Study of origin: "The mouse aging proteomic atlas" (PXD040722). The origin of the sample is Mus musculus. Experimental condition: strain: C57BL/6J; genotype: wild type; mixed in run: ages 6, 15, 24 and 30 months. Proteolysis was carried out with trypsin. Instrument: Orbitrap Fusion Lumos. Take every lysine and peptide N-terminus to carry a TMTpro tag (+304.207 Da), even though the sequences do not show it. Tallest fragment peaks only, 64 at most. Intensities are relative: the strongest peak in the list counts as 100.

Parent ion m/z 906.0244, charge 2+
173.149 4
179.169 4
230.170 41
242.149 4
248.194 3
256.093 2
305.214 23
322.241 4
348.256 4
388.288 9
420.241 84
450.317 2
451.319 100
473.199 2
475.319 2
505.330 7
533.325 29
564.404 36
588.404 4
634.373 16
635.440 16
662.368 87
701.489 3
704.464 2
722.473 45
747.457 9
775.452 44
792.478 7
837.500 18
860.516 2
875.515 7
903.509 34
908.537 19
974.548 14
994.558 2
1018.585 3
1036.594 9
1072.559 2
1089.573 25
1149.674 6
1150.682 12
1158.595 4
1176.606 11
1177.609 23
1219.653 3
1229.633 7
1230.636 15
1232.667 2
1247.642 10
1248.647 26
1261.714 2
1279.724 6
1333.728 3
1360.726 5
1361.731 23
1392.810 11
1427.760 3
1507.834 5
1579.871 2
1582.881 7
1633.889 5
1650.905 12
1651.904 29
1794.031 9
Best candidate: DLELQADSAIK
Confidence: 0.99
Elemental formula: C67[13C]14H137N15[15N]4O26
Calculated monoisotopic mass: 1810.0333 Da
Precursor mass error: +0.5 ppm
Intensity explained: 70%
Cleavages seen: 10 of 10
Protein: Myosin-11 (Myh11, O08638)
Protein positions: 1628-1638
Order taken from the database: none
Fragment assignments:
* 242.149 = int(LQ)
* 305.214 = intact tag
* 420.241 = b1
* 451.319 = y1
* 505.330 = a2
* 533.325 = b2
* 564.404 = y2
* 634.373 = a3
* 635.440 = y3
* 662.368 = b3
* 704.464 = y4-H2O
* 722.473 = y4
* 747.457 = a4
* 775.452 = b4
* 837.500 = y5
* 875.515 = a5
* 903.509 = b5
* 908.537 = y6
* 974.548 = b6
* 1018.585 = y7-H2O
* 1036.594 = y7
* 1089.573 = b7
* 1149.674 = y8
* 1158.595 = b8-H2O
* 1176.606 = b8
* 1219.653 = a9
* 1229.633 = b9-H2O
* 1247.642 = b9
* 1360.726 = b10